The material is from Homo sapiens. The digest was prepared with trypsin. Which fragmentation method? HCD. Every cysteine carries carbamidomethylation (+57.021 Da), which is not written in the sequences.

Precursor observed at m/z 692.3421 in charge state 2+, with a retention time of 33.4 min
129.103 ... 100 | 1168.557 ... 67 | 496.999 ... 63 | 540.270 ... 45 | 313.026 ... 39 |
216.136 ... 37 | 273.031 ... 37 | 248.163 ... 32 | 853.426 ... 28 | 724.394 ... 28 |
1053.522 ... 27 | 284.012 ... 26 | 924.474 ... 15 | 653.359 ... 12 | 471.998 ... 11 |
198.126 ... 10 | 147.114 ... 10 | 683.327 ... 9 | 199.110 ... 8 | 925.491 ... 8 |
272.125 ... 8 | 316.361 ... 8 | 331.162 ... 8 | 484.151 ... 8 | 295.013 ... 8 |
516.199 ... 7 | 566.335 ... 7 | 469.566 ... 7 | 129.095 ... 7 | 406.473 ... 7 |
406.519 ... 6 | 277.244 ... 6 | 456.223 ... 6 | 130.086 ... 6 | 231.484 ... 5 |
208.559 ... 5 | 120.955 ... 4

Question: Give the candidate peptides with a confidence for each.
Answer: SKDEAEALYQ(deam)TK - 0.99

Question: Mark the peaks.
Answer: 147.114 -> y_1, 248.163 -> y_2, 540.270 -> y_4, 653.359 -> y_5, 724.394 -> y_6, 924.474 -> y_8, 1053.522 -> y_9, 1168.557 -> y_10, 216.136 -> b_2, 331.162 -> b_3, 129.103 -> y_1-H2O, 130.086 -> y_1-NH3, 198.126 -> b_2-H2O, 199.110 -> b_2-NH3, 683.327 -> precursor-H2O++, 272.125 -> internal AEA

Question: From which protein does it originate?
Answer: Keratin, type II cytoskeletal 1b (KRT77, Q7Z794), residues 349 to 360.